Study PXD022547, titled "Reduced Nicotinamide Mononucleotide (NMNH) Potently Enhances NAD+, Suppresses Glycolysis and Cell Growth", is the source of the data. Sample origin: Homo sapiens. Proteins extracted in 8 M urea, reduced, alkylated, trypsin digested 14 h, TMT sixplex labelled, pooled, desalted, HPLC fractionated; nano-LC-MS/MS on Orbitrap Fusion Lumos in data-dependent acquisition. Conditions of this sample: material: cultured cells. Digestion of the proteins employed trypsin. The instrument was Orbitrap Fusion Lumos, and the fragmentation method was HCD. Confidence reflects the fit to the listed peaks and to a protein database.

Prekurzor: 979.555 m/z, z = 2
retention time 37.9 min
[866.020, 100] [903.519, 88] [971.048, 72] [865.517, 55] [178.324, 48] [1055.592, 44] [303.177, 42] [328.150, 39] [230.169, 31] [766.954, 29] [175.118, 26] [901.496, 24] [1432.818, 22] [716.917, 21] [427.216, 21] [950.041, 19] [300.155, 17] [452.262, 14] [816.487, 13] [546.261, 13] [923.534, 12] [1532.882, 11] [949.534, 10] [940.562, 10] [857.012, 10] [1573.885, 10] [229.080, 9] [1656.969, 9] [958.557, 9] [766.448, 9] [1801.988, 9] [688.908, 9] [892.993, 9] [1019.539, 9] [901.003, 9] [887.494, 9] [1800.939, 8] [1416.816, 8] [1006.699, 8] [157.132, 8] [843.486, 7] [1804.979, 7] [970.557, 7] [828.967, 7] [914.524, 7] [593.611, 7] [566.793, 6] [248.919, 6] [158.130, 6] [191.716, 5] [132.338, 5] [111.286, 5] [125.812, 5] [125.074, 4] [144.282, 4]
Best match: [+42.0106]-ADVVVGK[+229.1629]DK[+229.1629]GGEQR (confidence 99%)
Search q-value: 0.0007
Neutral mass: 1957.095 Da
Order not fixed by the main ion series: A1-D2, G6-K7, G10-E12
Annotation:
[866.020, 100] [y(12)^2+ iso1] [903.519, 88] [y(6)] [971.048, 72] [p-17^2+] [865.517, 55] [y(12)^2+] [178.324, 48] [?] [1055.592, 44] [b(8)] [303.177, 42] [y(2)] [328.150, 39] [b(3)] [230.169, 31] [tag ion] [766.954, 29] [?] [175.118, 26] [y(1)] [901.496, 24] [?] [1432.818, 22] [y(9)] [716.917, 21] [y(9)^2+] [427.216, 21] [b(4)] [950.041, 19] [?] [300.155, 17] [a(3)] [452.262, 14] [?] [816.487, 13] [?] [546.261, 13] [y(5)] [923.534, 12] [b(7)-17] [1532.882, 11] [?] [949.534, 10] [?] [940.562, 10] [b(7)] [857.012, 10] [y(12)-17^2+] [1573.885, 10] [?] [229.080, 9] [b(2)] [1656.969, 9] [?] [958.557, 9] [?] [766.448, 9] [y(10)^2+] [1801.988, 9] [?] [688.908, 9] [?] [892.993, 9] [?] [1019.539, 9] [?] [901.003, 9] [?] [887.494, 9] [?] [1800.939, 8] [?] [1416.816, 8] [?] [1006.699, 8] [?] [157.132, 8] [?] [843.486, 7] [?] [1804.979, 7] [?] [970.557, 7] [p-18^2+] [828.967, 7] [?] [914.524, 7] [y(13)-17^2+] [593.611, 7] [?] [566.793, 6] [?] [248.919, 6] [?] [158.130, 6] [?] [191.716, 5] [?] [132.338, 5] [?] [111.286, 5] [?] [125.812, 5] [?] [125.074, 4] [?] [144.282, 4] [?]